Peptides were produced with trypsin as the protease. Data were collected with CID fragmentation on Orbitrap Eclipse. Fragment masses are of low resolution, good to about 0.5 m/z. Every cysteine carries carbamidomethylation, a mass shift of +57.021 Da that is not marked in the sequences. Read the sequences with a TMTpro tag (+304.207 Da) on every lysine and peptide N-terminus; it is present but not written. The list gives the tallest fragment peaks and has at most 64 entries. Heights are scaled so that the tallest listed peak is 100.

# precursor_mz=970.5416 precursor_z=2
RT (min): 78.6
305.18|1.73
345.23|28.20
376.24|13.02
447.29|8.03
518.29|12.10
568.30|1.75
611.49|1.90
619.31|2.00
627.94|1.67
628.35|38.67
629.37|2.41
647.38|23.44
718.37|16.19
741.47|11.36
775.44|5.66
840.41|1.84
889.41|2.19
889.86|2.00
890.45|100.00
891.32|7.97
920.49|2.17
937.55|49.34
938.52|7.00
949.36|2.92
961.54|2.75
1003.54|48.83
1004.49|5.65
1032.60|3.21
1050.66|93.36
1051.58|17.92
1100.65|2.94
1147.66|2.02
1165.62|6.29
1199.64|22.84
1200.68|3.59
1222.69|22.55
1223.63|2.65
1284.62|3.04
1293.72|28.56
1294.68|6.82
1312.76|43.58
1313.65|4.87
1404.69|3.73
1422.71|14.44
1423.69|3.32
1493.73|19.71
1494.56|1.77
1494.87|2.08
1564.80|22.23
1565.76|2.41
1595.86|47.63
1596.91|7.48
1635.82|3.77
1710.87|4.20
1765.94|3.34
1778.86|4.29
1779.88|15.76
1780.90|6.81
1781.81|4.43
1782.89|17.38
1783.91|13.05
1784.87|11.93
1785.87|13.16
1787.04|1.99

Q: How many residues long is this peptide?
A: Its length is 17 residues.

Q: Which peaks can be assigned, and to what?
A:
mz,ion
345.23,y3
628.35,y6
741.47,y7
937.55,y9
1050.66,y10
1165.62,y11
1222.69,y12
1293.72,y13
1422.71,y14
1493.73,y15
1564.80,y16
376.24,b1
447.29,b2
518.29,b3
647.38,b4
718.37,b5
775.44,b6
890.45,b7
1003.54,b8
1100.65,b9
1199.64,b10
1312.76,b11
1595.86,b14
1765.94,b16
920.49,y9-NH3
1032.60,y10-H2O
1147.66,y11-H2O
1404.69,y14-H2O
1635.82,b15-NH3
961.54,parent-H2O^2+
891.32,b7 13C
938.52,y9 13C
1004.49,b8 13C
1051.58,y10 13C
1200.68,b10 13C
1223.63,y12 13C
1313.65,b11 13C
1423.69,y14 13C
1494.56,y15 13C
1565.76,y16 13C
1596.91,b14 13C

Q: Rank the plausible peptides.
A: AAAEAGDLPVLPADGLR
Confidence: 99%

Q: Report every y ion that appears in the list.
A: y3, y6, y7, y9, y10, y11, y12, y13, y14, y15 and y16.